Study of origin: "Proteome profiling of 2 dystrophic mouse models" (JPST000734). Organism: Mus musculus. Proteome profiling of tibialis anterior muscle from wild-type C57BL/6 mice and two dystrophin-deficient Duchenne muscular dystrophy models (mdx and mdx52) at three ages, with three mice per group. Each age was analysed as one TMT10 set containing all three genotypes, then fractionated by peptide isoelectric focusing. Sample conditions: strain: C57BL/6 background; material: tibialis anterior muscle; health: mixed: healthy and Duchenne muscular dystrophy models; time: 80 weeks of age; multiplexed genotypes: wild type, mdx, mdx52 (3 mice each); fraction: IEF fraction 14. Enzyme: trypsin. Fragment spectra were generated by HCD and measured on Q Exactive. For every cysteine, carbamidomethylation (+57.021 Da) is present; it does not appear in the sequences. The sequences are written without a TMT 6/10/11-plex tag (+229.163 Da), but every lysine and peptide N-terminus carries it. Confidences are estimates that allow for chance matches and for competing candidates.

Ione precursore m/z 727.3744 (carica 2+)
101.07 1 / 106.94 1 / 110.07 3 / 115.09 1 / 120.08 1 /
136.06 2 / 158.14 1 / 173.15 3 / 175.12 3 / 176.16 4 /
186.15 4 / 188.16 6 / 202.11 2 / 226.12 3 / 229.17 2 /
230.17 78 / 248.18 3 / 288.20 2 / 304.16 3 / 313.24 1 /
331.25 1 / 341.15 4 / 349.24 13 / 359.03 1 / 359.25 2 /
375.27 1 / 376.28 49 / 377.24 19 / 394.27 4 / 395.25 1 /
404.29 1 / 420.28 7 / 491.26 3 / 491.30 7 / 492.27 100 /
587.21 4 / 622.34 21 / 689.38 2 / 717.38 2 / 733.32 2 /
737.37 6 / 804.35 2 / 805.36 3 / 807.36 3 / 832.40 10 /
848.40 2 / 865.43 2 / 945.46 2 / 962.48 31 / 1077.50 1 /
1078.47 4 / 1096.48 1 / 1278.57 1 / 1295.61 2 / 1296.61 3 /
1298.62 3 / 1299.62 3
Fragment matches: 376.28 -> y1 +K, 491.30 -> y2 +D, 622.34 -> y3 +M, 737.37 -> y4 +D, 865.43 -> y5 +Q, 962.48 -> y6 +P, 1077.50 -> y7 +D, 377.24 -> b1 +F, 492.27 -> b2 +D, 717.38 -> b4 +PQ, 832.40 -> b5 +D, 1078.47 -> b7 +MD, 359.25 -> y1-17, 848.40 -> y5-17, 945.46 -> y6-17, 349.24 -> a1, 689.38 -> a4, 226.12 -> internal PQ, 341.15 -> internal DPQ, 587.21 -> internal PQDMD, 101.07 -> Q immonium, 120.08 -> F immonium, 230.17 -> cleaved tag
Peptide call: FDPQDMDK
How sure: secure, 99%
Monoisotopic mass: 1452.7325 Da
Mass error: +1.2 ppm
Bond coverage: 7 of 7
From protein: Protein unc-45 homolog B (Unc45b, Q8CGY6)
Measured neutral mass: 1452.734 Da
Order taken from the database: none